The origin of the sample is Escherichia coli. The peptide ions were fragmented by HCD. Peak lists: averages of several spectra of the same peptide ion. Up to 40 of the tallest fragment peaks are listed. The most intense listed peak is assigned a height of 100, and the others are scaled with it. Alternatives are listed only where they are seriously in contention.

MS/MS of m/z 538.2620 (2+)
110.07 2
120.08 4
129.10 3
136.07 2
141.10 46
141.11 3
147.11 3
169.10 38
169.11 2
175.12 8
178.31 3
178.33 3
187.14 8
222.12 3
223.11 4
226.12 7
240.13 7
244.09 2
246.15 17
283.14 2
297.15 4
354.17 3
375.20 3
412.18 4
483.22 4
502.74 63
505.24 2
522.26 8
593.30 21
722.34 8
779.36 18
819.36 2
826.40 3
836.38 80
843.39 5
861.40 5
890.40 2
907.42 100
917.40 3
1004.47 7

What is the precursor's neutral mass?
Mass (neutral) 1074.509 Da, computed as (m/z − 1.00728) × 2.

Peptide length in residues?
It contains 11 residues.

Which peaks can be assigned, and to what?
| m/z | ion |
|---|---|
| 175.12 | y1+ |
| 246.15 | y2+ |
| 375.20 | y3+ |
| 522.26 | y4+ |
| 593.30 | y5+ |
| 722.34 | y6+ |
| 779.36 | y7+ |
| 836.38 | y8+ |
| 907.42 | y9+ |
| 1004.47 | y10+ |
| 502.74 | y10++ |
| 169.10 | b2+ |
| 240.13 | b3+ |
| 297.15 | b4+ |
| 354.17 | b5+ |
| 483.22 | b6+ |
| 505.24 | y4-NH3+ |
| 819.36 | y8-NH3+ |
| 222.12 | b3-H2O+ |
| 141.10 | a2+ |
| 226.12 | int. PAG |
| 244.09 | int. GGE |
| 283.14 | int. PAGG |
| 412.18 | int. PAGGE |
| 120.08 | F immonium |

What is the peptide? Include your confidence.
APAGGEAFEAR
Certainty: 99%

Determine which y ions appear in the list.
y1, y2, y3, y4, y5, y6, y7, y8, y9 and y10.

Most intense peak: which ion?
The ion y9+ gives the peak at m/z 907.42; it corresponds to the last 9 residues (AGGEAFEAR), charge 1+.

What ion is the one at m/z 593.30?
m/z 593.30 is due to y5+, that is, the last 5 residues (AFEAR), charge 1+.